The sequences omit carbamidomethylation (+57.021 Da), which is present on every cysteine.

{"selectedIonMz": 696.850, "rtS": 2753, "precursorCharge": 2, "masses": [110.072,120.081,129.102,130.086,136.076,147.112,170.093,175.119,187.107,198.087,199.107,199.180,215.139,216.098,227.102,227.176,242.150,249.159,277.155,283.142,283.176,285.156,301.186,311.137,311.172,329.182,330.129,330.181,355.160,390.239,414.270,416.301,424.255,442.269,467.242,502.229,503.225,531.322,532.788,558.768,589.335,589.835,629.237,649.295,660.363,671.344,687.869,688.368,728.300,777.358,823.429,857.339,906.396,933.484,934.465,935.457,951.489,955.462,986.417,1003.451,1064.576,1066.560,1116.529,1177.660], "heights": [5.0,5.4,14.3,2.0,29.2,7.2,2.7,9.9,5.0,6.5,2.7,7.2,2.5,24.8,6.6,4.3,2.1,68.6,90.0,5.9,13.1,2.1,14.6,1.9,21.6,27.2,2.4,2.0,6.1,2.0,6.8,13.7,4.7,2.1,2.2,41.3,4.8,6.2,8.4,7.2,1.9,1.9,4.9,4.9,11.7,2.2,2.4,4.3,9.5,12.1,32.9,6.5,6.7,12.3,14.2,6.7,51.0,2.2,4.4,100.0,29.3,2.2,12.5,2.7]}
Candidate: YLIPEQCNVEK
Posterior probability: 0.90
Other candidates: none in contention
Intensity explained: 53%
Backbone bonds with an ion: 6 of 10
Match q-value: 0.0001
Protein match: SHSP domain-containing protein (100118132, A0A7M7G6A0)
Protein positions: 143-153
Residues whose order the peaks leave open: Y1-L2, C7-E10
Assigned peaks: y1-H2O = 129.102, y1-NH3 = 130.086, imm. Y = 136.076, y1 = 147.112, int PE-CO = 199.107, int LI-CO = 199.180, int PE = 227.102, int LI = 227.176, a2 = 249.159, b2 = 277.155, int PEQ = 355.160, b3 = 390.239, y8++ = 502.229, y9++ = 558.768, int PEQCN = 629.237, y5 = 649.295, int PEQCNV = 728.300, y6 = 777.358, y7 = 906.396, y8-NH3 = 986.417, y8 = 1003.451, y9 = 1116.529
Likely interfering peptide: GGTLIQYEDKLR, charge 2, m/z 696.88; its peaks: y1 = 175.119, b3 = 216.098, b4 = 329.182, y4 = 531.322, y5 = 660.363, y6 = 823.429, y7 = 951.489, y8 = 1064.576, y9 = 1177.660

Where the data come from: Sample from Nasonia vitripennis. The protease used was trypsin. Instrument | Q Exactive HF.